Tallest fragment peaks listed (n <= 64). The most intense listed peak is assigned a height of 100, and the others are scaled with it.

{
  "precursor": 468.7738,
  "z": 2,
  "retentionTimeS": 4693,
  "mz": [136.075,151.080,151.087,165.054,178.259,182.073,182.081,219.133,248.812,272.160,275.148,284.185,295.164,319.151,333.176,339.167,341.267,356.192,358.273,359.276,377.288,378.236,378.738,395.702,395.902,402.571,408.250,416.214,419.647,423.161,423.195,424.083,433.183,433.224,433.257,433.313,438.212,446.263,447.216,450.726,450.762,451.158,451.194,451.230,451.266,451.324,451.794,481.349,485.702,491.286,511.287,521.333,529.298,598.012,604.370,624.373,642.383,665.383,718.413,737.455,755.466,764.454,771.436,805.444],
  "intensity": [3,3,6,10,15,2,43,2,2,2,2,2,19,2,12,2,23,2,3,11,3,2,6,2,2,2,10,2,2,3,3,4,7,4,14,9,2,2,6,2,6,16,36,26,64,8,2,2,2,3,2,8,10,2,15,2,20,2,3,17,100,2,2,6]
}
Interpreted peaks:
* 182.081 = y1
* 295.164 = y2
* 408.250 = y3
* 521.333 = y4
* 665.383 = y6
* 764.454 = y7
* 272.160 = b3
* 416.214 = b5
* 529.298 = b6
* 642.383 = b7
* 755.466 = b8
* 511.287 = b6-H2O
* 624.373 = b7-H2O
* 737.455 = b8-H2O
* 136.075 = Imm-Y
Peptide matches:
#1 TAVGSILLY 0.99
PTMs: none | Elemental formula: C44H73N9O13 | Precursor mass error: +0.3 ppm | Matched intensity: 40% | Source protein: WD repeat-containing protein 43 (WDR43, Q15061)

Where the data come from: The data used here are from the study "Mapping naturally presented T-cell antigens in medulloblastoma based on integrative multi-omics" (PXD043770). Species sampled: Homo sapiens. Recorded for this sample: material: brain tumor tissue; clinical group: medulloblastoma; extract: HLA class I immunoprecipitation (W6/32). The peptides were not produced by a protease digestion step. Measured on Orbitrap Fusion Lumos (CID).